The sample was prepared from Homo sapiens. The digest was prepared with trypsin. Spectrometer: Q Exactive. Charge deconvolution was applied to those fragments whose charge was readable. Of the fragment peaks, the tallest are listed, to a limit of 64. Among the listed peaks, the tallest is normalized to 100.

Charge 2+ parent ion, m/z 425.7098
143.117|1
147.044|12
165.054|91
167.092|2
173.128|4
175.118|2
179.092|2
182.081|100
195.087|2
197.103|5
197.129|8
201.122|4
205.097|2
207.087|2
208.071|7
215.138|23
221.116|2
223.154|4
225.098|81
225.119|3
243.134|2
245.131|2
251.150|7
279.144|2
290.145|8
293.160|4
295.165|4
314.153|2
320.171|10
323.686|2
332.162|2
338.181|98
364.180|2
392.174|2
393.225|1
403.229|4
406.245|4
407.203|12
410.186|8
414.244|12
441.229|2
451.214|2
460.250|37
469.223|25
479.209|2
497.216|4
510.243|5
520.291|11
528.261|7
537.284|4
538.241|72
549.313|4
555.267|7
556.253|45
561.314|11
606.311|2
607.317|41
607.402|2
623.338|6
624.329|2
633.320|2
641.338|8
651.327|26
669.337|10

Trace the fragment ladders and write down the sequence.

The precursor sits at m/z 425.7098 with charge 2+, so the neutral mass is 849.405 Da.

We read the b series from the N-terminus, starting from a proton (1.007):
b2 225.098: +224.091 = possibly H + S
b3 338.181: +113.083 = L/I
b4 469.223: +131.042 = M
b5 556.253: +87.030 = S
b6 669.337: +113.084 = L/I
Subtracting water and the last b ion from MH+: 163.06 = Y

The steps fix {224.091}LMSLY, where a mass stands for residues that they leave open. Read L as L or I.

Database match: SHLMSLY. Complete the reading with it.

Gap 224.091 -> SH (224.091)
Its calculated mass is 849.405 Da, and the precursor gives 849.405.

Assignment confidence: secure
Peak assignments:
SL-CO internal 173.128
y1 182.081
a2 197.103
SL internal 201.122
b2-H2O 207.087
HL-CO internal 223.154
b2 225.098
LM internal 245.131
HL internal 251.150
y2 295.165
LMS-H2O internal 314.153
b3-H2O 320.171
LMS internal 332.162
b3 338.181
a4 441.229
b4-H2O 451.214
b4 469.223
a5 528.261
b5-H2O 538.241
b5 556.253
a6 641.338
b6-H2O 651.327
b6 669.337